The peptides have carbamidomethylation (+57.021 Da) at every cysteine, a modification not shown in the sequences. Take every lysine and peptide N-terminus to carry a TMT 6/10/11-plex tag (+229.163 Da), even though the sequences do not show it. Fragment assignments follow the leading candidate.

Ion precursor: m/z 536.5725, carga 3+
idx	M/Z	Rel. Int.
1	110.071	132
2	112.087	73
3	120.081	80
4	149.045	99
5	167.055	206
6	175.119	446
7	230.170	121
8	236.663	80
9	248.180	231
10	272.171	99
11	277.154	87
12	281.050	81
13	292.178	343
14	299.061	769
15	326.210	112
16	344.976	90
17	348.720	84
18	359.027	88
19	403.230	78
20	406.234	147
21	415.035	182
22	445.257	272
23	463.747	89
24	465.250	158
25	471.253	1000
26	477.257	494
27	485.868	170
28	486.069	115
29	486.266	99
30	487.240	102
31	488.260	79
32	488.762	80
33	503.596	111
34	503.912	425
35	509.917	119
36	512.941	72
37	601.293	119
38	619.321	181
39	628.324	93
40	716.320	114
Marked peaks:
112.087  imm. R-NH3
175.119  y1
230.170  tag ion
292.178  b3-H3PO4(2+)
348.720  b4-H3PO4(2+)
403.230  y3
406.234  b5-H3PO4(2+)
463.747  b6-H3PO4(2+)
486.266  y4-H3PO4
503.912  precursor-H3PO4(3+)
601.293  y5-H3PO4
716.320  y6-H3PO4
Call: RNT(ph)LDDT(ph)LDR (0.99)
Mods: phosphorylation on T3 and phosphorylation on T7; Monoisotopic mass: 1606.6956 Da; Precursor mass error: +0.0 ppm; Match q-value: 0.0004; From protein: Catenin delta-1 isoform X1 (ctnnd1, A0A8M9Q686); Taxon: Danio rerio; Observed mass: 1606.696 Da; Order taken from the database: R1-T7, L8-D9

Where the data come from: The origin of the sample is Danio rerio. Liver lysis in 8 M urea, trypsin digestion, TMT labelling and pooling, high-pH reverse-phase fractionation into 6 fractions, IMAC phosphopeptide enrichment; nanoLC (EASY-nLC 1000) Q Exactive Plus DDA, HCD. Proteins were subjected to digestion with trypsin. Instrument and fragmentation method: Q Exactive Plus, HCD.